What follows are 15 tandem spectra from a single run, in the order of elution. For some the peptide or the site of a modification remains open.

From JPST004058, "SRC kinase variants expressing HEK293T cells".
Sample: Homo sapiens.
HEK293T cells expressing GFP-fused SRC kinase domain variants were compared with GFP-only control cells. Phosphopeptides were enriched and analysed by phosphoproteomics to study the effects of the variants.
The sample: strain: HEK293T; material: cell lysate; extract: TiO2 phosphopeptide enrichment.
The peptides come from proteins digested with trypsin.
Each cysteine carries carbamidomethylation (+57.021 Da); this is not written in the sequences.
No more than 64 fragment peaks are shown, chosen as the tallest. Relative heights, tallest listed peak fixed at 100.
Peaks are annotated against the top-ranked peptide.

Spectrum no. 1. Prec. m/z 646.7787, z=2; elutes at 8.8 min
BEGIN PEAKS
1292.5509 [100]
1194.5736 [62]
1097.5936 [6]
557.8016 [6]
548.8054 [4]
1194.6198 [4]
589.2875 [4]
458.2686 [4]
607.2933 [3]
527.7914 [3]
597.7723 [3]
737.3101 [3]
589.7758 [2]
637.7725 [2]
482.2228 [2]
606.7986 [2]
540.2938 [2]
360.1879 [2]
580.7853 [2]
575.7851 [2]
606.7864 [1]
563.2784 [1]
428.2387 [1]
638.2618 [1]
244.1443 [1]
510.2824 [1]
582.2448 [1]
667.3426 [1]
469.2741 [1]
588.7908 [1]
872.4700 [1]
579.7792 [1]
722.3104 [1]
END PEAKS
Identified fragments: parent at 1292.5509 | y4 at 458.2686 | b6-H3PO4 at 737.3101 | parent-H2O++ at 637.7725 | y9++ at 563.2784 | parent-NH3++ at 638.2618 | y2-H2O at 244.1443
Peptide candidates:
- S(ph)RSRTS(ph)PVSR (prob. 35%)
- SRS(ph)RTS(ph)PVSR (prob. 10%)
The peaks do not settle the modification site.

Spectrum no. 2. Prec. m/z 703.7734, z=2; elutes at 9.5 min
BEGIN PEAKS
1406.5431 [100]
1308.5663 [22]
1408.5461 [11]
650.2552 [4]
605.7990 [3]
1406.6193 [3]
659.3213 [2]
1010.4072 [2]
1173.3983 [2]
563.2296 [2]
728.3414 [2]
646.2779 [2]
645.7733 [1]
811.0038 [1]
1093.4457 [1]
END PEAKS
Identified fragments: parent at 1406.5431 | b6-H3PO4 at 650.2552 | y6 at 659.3213 | y9 at 1010.4072 | b10 at 1173.3983 | b5-H2O at 563.2296 | y7-H3PO4 at 728.3414 | y10-H3PO4 at 1093.4457
Peptide candidates:
- SKT(ph)PSS(ph)PCPASK (prob. 65%)
- SKT(ph)PS(ph)SPCPASK (prob. 10%)
- S(ph)KTPSS(ph)PCPASK (prob. 10%)
The peaks do not settle the modification site.
Protein's organism: Homo sapiens

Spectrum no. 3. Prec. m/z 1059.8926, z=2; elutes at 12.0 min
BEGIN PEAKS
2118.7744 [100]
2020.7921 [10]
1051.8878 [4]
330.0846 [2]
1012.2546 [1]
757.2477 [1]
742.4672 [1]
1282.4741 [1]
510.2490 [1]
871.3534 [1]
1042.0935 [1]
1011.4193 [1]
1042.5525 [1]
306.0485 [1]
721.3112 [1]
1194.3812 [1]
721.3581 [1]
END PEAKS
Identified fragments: parent at 2118.7744 | y7 at 721.3112 | b11-H2O at 1194.3812
Peptide candidates:
- GDVEGSQS(ph)QDEGEGSGESER (prob. 35%)
- GDVEGS(ph)QSQDEGEGSGESER (prob. 20%)
The peaks do not settle the modification site.

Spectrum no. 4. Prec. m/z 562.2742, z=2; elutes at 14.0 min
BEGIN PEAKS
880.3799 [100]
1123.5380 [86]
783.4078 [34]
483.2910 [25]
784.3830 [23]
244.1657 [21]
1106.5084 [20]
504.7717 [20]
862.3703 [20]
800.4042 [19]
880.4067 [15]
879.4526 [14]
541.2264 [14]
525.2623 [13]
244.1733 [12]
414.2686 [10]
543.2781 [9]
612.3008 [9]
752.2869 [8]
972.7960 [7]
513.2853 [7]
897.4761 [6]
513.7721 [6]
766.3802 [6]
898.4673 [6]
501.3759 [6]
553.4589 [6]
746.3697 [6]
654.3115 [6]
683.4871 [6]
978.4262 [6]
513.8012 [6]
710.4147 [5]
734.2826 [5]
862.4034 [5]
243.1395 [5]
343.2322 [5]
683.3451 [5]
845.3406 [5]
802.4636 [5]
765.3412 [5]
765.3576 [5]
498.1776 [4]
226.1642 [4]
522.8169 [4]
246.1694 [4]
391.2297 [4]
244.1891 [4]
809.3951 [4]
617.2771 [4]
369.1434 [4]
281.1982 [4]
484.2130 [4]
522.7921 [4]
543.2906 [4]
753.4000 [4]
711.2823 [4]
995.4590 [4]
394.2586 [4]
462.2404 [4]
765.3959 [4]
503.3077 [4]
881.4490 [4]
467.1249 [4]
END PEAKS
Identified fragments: b8 at 880.3799 | parent at 1123.5380 | b5-H3PO4 at 483.2910 | y8-H3PO4 at 784.3830 | y2 at 244.1657 | b8-H2O at 862.3703 | b9-H3PO4 at 879.4526 | y5-H2O at 525.2623 | b4 at 414.2686 | y5 at 543.2781 | y6-H3PO4 at 612.3008 | parent-H3PO4++ at 513.2853 | y9-H3PO4 at 897.4761 | y9-NH3 at 978.4262 | b3 at 343.2322 | y7-H3PO4 at 683.3451 | b7 at 765.3576 | y9 at 995.4590
Peptide candidates:
- KLTAS(ph)PSDPK (prob. 99%)
Explained intensity: 53%
Protein's organism: Homo sapiens

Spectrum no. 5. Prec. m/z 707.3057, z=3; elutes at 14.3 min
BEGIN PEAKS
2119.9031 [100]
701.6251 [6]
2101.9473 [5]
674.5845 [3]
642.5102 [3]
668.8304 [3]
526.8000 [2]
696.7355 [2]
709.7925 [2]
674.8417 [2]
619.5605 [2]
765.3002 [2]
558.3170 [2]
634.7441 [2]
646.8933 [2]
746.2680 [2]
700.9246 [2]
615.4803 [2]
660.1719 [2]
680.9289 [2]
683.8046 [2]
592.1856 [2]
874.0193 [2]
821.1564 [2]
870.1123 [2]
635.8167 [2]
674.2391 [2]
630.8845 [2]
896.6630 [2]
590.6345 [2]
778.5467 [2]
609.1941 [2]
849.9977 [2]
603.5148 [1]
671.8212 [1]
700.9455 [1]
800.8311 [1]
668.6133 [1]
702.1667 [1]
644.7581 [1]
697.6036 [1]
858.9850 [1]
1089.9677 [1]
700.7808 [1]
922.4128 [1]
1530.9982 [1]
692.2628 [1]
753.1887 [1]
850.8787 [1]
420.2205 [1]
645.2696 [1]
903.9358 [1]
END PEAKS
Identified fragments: parent at 2119.9031 | parent-NH3+++ at 701.6251 | b4 at 558.3170 | b10-H2O++ at 634.7441 | b11++ at 700.7808 | b11-NH3++ at 692.2628 | y4 at 420.2205
Peptide candidates:
- KRSWSSEEES(ph)NQATGTSR (prob. 25%)
- KRSWS(ph)SEEESNQATGTSR (prob. 15%)
- KRSWSS(ph)EEESNQATGTSR (prob. 10%)
- KRSWSSEEESNQAT(ph)GTSR (prob. 5%)
The peaks do not settle the modification site.

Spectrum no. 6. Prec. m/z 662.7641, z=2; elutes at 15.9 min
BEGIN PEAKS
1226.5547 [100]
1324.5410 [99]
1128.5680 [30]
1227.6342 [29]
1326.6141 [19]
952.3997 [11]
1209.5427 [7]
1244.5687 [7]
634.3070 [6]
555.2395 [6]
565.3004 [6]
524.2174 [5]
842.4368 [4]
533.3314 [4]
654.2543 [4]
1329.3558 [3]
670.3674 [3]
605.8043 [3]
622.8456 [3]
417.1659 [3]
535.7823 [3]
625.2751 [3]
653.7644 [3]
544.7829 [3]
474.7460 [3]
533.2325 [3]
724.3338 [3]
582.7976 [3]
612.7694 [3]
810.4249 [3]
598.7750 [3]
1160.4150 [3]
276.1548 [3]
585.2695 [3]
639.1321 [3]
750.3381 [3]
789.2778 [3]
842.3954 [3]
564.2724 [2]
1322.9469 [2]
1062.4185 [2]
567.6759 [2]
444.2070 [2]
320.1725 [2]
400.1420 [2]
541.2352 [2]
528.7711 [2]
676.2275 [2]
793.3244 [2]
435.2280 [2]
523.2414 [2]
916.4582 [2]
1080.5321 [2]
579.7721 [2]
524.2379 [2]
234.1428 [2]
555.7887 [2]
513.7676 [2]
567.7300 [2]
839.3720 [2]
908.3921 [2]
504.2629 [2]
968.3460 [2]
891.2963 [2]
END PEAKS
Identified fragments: y6 at 634.3070 | b4 at 524.2174 | parent-NH3++ at 654.2543 | parent-H2O++ at 653.7644 | b10-H2O at 1160.4150 | b7-H3PO4 at 793.3244 | y2 at 234.1428 | b7 at 891.2963
Peptide candidates:
- S(ph)RLSS(ph)AEEASK (prob. 55%)
- SRLS(ph)S(ph)AEEASK (prob. 25%)
- S(ph)RLS(ph)SAEEASK (prob. 5%)
The peaks do not settle the modification site.
Protein's organism: Homo sapiens

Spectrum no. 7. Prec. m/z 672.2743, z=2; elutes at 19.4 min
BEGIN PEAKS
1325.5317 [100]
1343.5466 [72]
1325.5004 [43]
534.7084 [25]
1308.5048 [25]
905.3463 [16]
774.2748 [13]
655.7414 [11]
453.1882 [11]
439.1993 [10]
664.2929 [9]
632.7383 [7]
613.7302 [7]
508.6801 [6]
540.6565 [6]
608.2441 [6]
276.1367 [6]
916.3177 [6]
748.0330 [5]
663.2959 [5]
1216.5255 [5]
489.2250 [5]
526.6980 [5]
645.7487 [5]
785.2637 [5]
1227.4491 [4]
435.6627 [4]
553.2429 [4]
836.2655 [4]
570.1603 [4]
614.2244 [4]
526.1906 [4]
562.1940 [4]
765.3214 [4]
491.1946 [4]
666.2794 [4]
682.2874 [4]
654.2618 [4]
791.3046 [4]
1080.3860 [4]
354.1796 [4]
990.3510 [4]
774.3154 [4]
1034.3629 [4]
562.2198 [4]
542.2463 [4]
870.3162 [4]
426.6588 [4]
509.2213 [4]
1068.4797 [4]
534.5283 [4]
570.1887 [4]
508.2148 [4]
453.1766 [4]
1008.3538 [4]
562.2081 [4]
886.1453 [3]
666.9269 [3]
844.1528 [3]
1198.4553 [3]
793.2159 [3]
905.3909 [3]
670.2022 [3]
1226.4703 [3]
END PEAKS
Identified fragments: parent at 1343.5466 | y8++ at 534.7084 | y7 at 905.3463 | y6-NH3 at 774.2748 | b3 at 439.1993 | y9++ at 608.2441 | b2 at 276.1367 | b5-H2O at 663.2959 | b4 at 553.2429 | y8-NH3++ at 526.1906 | b6-NH3 at 765.3214 | y6 at 791.3046 | y7++ at 453.1766 | b7-NH3 at 1008.3538 | y4 at 562.2081 | y9-NH3 at 1198.4553
Peptide candidates:
- QFYNQTY(ph)GSR (prob. 95%)
Explained intensity: 33%
Protein's organism: Homo sapiens

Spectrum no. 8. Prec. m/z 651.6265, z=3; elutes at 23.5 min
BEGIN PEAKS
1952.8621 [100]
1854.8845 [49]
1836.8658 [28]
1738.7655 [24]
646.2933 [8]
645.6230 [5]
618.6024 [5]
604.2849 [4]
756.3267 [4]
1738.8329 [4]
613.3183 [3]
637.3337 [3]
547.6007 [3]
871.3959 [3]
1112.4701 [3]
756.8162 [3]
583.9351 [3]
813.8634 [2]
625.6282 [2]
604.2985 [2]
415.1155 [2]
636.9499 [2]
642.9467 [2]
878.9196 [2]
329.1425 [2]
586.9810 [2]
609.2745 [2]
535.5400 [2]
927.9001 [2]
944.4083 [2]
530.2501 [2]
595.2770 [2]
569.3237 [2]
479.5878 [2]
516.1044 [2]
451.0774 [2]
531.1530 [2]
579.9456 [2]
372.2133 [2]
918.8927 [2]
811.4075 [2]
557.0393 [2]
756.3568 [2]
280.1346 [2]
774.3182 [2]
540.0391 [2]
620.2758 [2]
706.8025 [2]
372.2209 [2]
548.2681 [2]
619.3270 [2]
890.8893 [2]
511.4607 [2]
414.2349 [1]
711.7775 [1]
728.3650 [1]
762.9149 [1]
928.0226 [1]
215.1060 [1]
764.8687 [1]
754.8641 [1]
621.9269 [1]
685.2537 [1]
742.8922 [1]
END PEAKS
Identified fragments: parent at 1952.8621 | y13 at 1738.7655 | parent-H2O+++ at 645.6230 | y14+++ at 618.6024 | y11++ at 756.3267 | b9-H3PO4 at 1112.4701 | b3 at 329.1425 | y6++ at 372.2133 | y14-NH3++ at 918.8927 | b11++ at 711.7775 | b2 at 215.1060
Peptide candidates:
- VDNLTY(ph)RTS(ph)PDSLRR (prob. 45%)
- VDNLT(ph)YRTS(ph)PDSLRR (prob. 10%)
- VDNLTYRT(ph)S(ph)PDSLRR (prob. 10%)
- VDNLTY(ph)RT(ph)SPDSLRR (prob. 10%)
The peaks do not settle the modification site.

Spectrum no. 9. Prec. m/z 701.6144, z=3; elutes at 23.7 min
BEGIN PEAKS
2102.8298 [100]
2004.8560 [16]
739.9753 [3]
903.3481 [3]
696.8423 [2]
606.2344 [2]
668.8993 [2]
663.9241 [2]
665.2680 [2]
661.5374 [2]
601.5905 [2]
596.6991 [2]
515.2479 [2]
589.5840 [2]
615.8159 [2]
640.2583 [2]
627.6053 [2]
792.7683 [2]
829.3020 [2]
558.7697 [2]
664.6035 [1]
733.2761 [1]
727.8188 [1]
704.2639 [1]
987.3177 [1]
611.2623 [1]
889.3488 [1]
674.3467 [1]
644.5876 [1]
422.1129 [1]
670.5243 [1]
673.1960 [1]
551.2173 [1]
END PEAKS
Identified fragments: parent at 2102.8298 | y8++ at 515.2479 | y11-H3PO4++ at 615.8159 | y17+++ at 640.2583 | b15++ at 829.3020 | y9++ at 558.7697 | y13-H3PO4++ at 727.8188 | b10 at 987.3177 | b10-H3PO4 at 889.3488 | b6 at 551.2173
Peptide candidates:
- (ac)-AAGGDHGS(ph)PDSYRS(ph)PLASR (prob. 65%)
- (ac)-AAGGDHGS(ph)PDSYRSPLAS(ph)R (prob. 20%)
The peaks do not settle the modification site.
Protein's organism: Homo sapiens

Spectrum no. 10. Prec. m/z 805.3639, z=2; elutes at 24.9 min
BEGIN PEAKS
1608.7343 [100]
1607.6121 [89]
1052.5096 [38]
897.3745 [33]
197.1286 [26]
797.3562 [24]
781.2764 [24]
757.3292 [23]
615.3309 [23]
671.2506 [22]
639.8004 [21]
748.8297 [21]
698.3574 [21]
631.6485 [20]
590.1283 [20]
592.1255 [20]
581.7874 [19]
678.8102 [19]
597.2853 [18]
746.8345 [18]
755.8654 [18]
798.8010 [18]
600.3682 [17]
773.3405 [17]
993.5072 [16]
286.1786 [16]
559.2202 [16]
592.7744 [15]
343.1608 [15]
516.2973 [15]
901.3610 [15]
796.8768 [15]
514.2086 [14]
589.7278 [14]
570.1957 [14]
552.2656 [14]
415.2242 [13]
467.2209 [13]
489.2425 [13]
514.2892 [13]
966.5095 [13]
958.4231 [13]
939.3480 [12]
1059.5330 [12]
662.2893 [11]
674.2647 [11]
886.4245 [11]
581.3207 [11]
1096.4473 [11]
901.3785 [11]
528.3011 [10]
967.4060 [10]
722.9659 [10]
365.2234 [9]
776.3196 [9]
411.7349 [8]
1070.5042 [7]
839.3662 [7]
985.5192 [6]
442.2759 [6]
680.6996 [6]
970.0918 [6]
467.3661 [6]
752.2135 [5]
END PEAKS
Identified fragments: y14-H2O++ at 746.8345 | parent-NH3++ at 796.8768 | b4 at 415.2242 | b5 at 514.2892 | b9 at 886.4245 | y10 at 1096.4473 | y9 at 967.4060 | b11-H3PO4 at 1070.5042 | y7 at 839.3662 | y4 at 442.2759
Peptide candidates:
- VLDSVEAGDTT(ph)PPTK (prob. 65%)
- VLDSVEAGDT(ph)TPPTK (prob. 20%)
- VLDSVEAGDTTPPT(ph)K (prob. 5%)
The peaks do not settle the modification site.
Protein's organism: Homo sapiens

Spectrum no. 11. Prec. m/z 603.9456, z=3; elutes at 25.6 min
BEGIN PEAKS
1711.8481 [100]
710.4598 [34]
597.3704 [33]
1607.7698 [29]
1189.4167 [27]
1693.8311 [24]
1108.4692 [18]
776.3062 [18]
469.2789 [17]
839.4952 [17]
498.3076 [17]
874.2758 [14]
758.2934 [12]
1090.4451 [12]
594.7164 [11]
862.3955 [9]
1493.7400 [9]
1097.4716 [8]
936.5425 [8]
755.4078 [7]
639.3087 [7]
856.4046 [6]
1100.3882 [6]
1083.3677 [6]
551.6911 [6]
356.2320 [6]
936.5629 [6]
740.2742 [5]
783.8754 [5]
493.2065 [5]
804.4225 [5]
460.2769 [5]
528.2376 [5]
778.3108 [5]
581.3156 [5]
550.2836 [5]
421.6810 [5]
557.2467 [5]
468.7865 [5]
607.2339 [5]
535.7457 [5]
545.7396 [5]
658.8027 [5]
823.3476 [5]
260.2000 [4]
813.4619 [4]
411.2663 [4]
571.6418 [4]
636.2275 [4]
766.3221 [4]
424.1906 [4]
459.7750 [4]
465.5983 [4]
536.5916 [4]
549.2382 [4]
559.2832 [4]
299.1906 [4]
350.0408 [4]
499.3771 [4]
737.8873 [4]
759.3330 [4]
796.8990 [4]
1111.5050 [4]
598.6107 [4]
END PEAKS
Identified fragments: y6 at 710.4598 | y5 at 597.3704 | y14 at 1607.7698 | b8-H3PO4 at 776.3062 | y7 at 839.4952 | y4 at 498.3076 | b8 at 874.2758 | y8 at 936.5425 | y14-H3PO4++ at 755.4078 | y11++ at 639.3087 | b10 at 1100.3882 | b10-NH3 at 1083.3677 | y8++ at 468.7865 | b11++ at 607.2339 | b15-H2O++ at 823.3476 | y2 at 260.2000 | y8-H2O++ at 459.7750 | y14+++ at 536.5916 | y5++ at 299.1906
Peptide candidates:
- SDDSKSSS(ph)PELVTHLK (prob. 40%)
- SDDSKS(ph)SSPELVTHLK (prob. 30%)
- SDDSKSS(ph)SPELVTHLK (prob. 25%)
The peaks do not settle the modification site.
Protein's organism: Homo sapiens

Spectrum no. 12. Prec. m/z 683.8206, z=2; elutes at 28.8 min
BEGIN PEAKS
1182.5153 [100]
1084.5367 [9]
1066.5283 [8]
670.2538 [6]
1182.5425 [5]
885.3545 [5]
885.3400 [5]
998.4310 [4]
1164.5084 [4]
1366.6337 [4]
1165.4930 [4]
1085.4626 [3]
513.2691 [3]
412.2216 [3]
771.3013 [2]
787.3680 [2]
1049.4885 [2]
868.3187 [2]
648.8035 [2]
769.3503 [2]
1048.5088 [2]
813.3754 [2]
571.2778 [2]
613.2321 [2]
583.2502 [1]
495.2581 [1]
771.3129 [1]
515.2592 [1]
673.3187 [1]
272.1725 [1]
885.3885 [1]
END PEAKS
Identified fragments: y11 at 1182.5153 | y11-H3PO4 at 1084.5367 | y6 at 670.2538 | y8 at 885.3400 | y9 at 998.4310 | y11-H2O at 1164.5084 | parent at 1366.6337 | y11-NH3 at 1165.4930 | y10 at 1085.4626 | PSLNT internal at 513.2691 | PSLN internal at 412.2216 | y7 at 771.3013 | y8-H3PO4 at 787.3680 | y8-NH3 at 868.3187 | y5 at 613.2321 | y11-NH3++ at 583.2502 | y5-H3PO4 at 515.2592 | y7-H3PO4 at 673.3187 | y2 at 272.1725
Peptide candidates:
- ALPSLNTGSSS(ph)PR (prob. 65%)
- ALPSLNTGS(ph)SSPR (prob. 20%)
- ALPSLNTGSS(ph)SPR (prob. 15%)
The peaks do not settle the modification site.
Protein's organism: Homo sapiens

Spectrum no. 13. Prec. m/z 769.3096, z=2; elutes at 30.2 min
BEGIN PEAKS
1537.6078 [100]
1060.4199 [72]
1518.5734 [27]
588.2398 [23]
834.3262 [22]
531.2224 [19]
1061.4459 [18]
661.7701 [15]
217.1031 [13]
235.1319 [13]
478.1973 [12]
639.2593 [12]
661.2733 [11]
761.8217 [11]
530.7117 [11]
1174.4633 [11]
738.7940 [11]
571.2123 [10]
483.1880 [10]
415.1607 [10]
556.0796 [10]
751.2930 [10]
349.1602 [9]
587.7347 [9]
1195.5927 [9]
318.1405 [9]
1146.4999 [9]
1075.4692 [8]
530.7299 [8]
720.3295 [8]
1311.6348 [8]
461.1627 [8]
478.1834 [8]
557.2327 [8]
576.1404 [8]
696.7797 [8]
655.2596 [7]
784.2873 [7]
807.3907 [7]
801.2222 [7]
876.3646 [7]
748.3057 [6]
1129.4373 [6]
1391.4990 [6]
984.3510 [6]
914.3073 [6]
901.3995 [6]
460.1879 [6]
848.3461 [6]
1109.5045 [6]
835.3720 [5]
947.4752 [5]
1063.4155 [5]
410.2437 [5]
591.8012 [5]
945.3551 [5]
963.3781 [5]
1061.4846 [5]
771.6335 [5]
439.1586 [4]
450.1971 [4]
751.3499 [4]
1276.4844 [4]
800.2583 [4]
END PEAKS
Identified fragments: parent at 1537.6078 | y8 at 1060.4199 | y6 at 834.3262 | y10++ isotope at 661.7701 | b4 at 478.1973 | y10++ at 661.2733 | y8++ at 530.7117 | y9 at 1174.4633 | y9++ at 587.7347 | parent-H3PO4++ at 720.3295 | b4-NH3 at 461.1627 | b5-H2O at 557.2327 | b11 at 1391.4990 | b4-H2O at 460.1879 | y7-H2O at 945.3551 | y7 at 963.3781 | a4 at 450.1971 | b10 at 1276.4844
Peptide candidates:
- ESFNPESY(ph)ELDK (prob. 99%)
Explained intensity: 44%
Protein's organism: Homo sapiens

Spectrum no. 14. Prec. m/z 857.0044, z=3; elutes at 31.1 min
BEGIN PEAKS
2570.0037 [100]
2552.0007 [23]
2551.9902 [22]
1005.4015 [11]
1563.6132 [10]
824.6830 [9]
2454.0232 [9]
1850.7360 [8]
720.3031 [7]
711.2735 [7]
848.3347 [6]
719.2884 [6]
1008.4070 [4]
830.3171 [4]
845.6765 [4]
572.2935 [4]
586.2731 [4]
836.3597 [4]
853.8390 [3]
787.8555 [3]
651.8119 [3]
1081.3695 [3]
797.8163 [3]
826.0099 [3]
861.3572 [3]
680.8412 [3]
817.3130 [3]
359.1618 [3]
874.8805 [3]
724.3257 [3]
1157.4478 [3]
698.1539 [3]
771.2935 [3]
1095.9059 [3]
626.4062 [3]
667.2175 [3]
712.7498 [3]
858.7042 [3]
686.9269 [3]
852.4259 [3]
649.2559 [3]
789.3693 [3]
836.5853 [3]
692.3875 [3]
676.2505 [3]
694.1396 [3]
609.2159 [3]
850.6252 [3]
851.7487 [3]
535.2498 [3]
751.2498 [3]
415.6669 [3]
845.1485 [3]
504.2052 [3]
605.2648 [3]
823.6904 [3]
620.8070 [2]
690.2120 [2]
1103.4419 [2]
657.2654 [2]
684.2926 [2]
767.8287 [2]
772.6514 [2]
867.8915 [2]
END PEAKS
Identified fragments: b15 at 1563.6132 | b18 at 1850.7360 | b13++ at 711.2735 | y6 at 848.3347 | y5 at 719.2884 | y6-H2O at 830.3171 | b20++ at 1095.9059 | y6-H2O++ at 415.6669
Peptide candidates:
- TATCHSSSS(ph)PPIDAASAEPY(ph)GFR (prob. 30%)
- TATCHSSS(ph)SPPIDAASAEPY(ph)GFR (prob. 10%)
- T(ph)ATCHSSSSPPIDAASAEPY(ph)GFR (prob. 5%)
- TATCHS(ph)SSSPPIDAASAEPY(ph)GFR (prob. 5%)
The peaks do not settle the modification site.

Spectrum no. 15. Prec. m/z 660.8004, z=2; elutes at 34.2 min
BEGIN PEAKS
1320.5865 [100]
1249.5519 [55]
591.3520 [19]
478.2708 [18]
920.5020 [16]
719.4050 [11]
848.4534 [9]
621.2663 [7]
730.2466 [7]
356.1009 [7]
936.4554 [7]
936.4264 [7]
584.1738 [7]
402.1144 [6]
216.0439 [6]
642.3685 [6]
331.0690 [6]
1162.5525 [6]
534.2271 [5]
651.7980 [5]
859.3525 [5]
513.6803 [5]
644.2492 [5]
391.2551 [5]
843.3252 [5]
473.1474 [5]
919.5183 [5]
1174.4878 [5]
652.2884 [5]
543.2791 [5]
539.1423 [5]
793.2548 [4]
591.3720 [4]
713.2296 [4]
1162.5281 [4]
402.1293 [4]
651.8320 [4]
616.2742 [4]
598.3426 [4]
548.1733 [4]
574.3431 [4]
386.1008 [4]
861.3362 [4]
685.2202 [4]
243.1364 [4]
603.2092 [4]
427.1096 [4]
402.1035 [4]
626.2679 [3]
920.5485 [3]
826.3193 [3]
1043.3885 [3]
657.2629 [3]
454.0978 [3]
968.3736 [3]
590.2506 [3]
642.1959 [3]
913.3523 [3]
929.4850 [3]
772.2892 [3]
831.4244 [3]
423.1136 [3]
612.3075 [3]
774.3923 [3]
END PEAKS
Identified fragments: parent at 1320.5865 | y10 at 1249.5519 | y5 at 591.3520 | y4 at 478.2708 | y6 at 719.4050 | y7 at 848.4534 | b6 at 730.2466 | b5-H2O at 584.1738 | imm(Y(ph)) at 216.0439 | parent-H2O++ at 651.7980 | b7 at 843.3252 | b4 at 473.1474 | b10 at 1174.4878 | parent-NH3++ at 652.2884 | b6-NH3 at 713.2296 | y9 at 1162.5281 | y10-H2O++ at 616.2742 | b3 at 402.1035 | b9-H2O at 1043.3885 | y7-NH3 at 831.4244
Peptide candidates:
- ASY(ph)AEQLSMLK (prob. 99%)
Explained intensity: 58%
Protein's organism: Homo sapiens